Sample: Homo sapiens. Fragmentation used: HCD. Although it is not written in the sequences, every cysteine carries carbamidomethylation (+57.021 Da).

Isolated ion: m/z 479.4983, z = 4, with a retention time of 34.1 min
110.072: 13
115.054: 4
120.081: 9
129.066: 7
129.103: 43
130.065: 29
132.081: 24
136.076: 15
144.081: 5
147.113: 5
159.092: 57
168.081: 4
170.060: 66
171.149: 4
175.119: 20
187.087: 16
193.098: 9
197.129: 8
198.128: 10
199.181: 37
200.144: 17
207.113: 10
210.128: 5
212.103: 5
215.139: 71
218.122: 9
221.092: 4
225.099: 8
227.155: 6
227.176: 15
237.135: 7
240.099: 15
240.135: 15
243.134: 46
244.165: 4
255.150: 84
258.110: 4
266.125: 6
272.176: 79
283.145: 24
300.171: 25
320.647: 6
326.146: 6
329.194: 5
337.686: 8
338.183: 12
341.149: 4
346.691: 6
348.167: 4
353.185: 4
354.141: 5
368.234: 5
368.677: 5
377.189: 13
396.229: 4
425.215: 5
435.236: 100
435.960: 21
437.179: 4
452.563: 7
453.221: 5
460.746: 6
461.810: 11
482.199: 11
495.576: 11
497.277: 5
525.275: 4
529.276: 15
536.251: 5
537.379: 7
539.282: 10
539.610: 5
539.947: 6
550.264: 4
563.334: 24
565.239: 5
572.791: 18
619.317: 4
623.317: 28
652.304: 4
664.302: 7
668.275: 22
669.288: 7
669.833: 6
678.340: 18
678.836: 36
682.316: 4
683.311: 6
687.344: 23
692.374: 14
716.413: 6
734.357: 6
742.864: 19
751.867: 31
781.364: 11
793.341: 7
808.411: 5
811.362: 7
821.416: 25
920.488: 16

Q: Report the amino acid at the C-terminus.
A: That is arginine (R).

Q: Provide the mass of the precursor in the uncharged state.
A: 1913.964 Da, from (m/z − 1.00728) × 4.

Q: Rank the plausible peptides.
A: WLLEQTSHVEEKPYR [near certain, 99%]

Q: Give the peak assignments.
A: y3 = 435.236 | a2 = 272.176 | internal LE-CO = 215.139 | W immonium = 159.092 | internal LE = 243.134 | internal LL-CO = 199.181 | y11-NH3(2+) = 678.836 | y12(2+) = 751.867 | y10(2+) = 623.317 | b2 = 300.171 | y6 = 821.416 | y4 = 563.334 | y11(2+) = 687.344 | y1 = 175.119 | y12-H2O(2+) = 742.864 | y11-H2O(2+) = 678.340 | y9(2+) = 572.791 | y7 = 920.488 | Y immonium = 136.076 | internal LL = 227.176 | internal EQ-H2O = 240.099 | y8(2+) = 529.276 | y5 = 692.374 | H immonium = 110.072 | y2 = 338.183 | y3(2+) = 218.122 | internal SH = 225.099 | y5-H2O(2+) = 337.686 | internal HV = 237.135 | y7(2+) = 460.746 | y5(2+) = 346.691 | internal TSH = 326.146 | y13(2+) = 808.411 | internal TSHV = 425.215 | y8(3+) = 353.185 | internal EQ = 258.110

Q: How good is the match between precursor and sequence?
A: Theoretical m/z = 479.4982, thus error = +0.3 ppm.

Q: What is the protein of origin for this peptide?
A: Alpha/beta-tubulin-N-acetyltransferase 9 (NAT9, Q9BTE0), residues 186 to 200.

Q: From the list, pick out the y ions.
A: y1, y2, y3, y4, y5, y6, y7, y8, y9, y10, y11, y12 and y13.